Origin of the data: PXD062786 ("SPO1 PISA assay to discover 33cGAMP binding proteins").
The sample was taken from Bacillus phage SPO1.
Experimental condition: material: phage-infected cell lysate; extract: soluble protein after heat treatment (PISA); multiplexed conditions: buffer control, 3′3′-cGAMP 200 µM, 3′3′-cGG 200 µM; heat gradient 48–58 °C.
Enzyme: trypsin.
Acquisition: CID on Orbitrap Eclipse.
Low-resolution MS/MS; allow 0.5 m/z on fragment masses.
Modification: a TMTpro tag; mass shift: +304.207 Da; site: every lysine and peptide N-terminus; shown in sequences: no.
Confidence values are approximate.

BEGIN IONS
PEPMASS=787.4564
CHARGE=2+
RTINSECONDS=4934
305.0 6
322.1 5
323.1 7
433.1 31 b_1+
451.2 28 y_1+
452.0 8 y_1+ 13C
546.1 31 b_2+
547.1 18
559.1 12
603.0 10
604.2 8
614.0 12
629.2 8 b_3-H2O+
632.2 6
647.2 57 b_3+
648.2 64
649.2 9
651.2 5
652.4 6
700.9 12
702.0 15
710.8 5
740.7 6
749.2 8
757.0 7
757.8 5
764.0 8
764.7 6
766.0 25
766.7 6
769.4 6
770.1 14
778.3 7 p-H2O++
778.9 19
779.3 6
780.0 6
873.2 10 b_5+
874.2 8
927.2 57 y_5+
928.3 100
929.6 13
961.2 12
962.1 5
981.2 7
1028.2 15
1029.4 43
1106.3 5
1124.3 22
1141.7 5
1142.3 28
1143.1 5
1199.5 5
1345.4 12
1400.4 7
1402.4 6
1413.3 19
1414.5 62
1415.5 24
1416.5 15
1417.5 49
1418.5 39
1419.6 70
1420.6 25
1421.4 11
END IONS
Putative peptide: QLTPESYK
ID confidence: 95%
Chemical formula: C59[13C]14H118N12[15N]4O21 | Calculated monoisotopic mass: 1572.9009 Da | Backbone bonds with an ion: 5 of 7 | Precursor neutral mass: 1572.898 Da | Order not shown by the fragments: P4-E5, S6-Y7